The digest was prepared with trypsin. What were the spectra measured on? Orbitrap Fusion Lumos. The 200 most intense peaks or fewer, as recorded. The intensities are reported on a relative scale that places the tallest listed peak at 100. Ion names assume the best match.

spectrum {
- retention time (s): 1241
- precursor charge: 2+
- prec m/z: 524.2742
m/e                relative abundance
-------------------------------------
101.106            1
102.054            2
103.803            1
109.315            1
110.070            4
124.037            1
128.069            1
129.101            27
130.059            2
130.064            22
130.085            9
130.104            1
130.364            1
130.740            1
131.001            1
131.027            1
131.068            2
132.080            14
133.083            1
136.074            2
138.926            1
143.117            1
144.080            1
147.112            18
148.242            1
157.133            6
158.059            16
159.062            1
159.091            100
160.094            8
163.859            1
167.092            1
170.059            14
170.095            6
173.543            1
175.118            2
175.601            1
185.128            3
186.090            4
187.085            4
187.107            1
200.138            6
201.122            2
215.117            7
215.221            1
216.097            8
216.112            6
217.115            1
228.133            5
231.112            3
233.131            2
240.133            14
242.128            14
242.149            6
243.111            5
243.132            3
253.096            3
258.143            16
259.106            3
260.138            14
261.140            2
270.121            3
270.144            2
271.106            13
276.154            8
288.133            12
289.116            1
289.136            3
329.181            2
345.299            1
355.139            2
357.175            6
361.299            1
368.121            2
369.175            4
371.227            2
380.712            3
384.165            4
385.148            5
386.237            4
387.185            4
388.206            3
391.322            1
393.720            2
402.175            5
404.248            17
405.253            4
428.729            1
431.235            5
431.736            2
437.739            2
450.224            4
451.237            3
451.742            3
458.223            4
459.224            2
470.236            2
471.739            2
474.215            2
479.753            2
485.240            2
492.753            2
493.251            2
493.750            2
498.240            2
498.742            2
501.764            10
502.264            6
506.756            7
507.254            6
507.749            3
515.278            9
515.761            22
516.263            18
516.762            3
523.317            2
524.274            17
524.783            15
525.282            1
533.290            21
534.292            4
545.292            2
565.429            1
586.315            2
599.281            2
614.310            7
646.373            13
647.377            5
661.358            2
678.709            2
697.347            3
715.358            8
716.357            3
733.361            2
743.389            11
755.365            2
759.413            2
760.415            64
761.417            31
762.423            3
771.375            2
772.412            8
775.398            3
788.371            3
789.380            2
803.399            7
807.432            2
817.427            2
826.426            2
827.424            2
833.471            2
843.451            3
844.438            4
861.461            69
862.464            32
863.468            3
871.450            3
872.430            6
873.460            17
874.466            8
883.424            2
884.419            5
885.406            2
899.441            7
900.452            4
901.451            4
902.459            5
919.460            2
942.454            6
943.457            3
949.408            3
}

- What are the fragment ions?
  147.11,y1
276.15,y2
404.25,y3
533.29,y4
646.37,y5
760.42,y6
380.71,y6++
861.46,y7
431.24,y7++
288.13,b2
402.18,b3
129.10,y1-H2O
130.09,y1-NH3
258.14,y2-H2O
386.24,y3-H2O
515.28,y4-H2O
743.39,y6-NH3
843.45,y7-H2O
844.44,y7-NH3
270.12,b2-H2O
384.17,b3-H2O
385.15,b3-NH3
755.37,b6-NH3
883.42,b7-H2O
260.14,a2
515.76,precursor-NH3++
524.27,precursor++
200.14,NI-CO internal
216.10,TN internal
228.13,NI internal
243.13,IE internal
329.18,TNI internal
357.18,NIE internal
369.18,EKE-H2O internal
371.23,IEK internal
387.19,EKE internal
458.22,TNIE internal
101.11,imm(K)
102.05,imm(E)
159.09,imm(W)
160.09,imm(W) isotope
261.14,a2 isotope
289.14,b2 isotope
405.25,y3 isotope
431.74,y7++ isotope
459.22,TNIE internal isotope
516.26,precursor-NH3++ isotope
516.76,precursor-NH3++ 2nd isotope
534.29,y4 isotope
647.38,y5 isotope
761.42,y6 isotope
762.42,y6 2nd isotope
862.46,y7 isotope
863.47,y7 2nd isotope

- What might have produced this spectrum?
  WTNIEKEK
Confidence: 0.99
Alternatives: -

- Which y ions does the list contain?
  y1, y2, y3, y4, y5, y6 and y7.

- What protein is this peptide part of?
  Adenosylcobinamide kinase (Fjoh_0086, A5FNU0), residues 56 to 63.

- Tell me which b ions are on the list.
  b2 and b3.

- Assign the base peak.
  The peak at m/z 159.091 is imm(W): the immonium ion of tryptophan.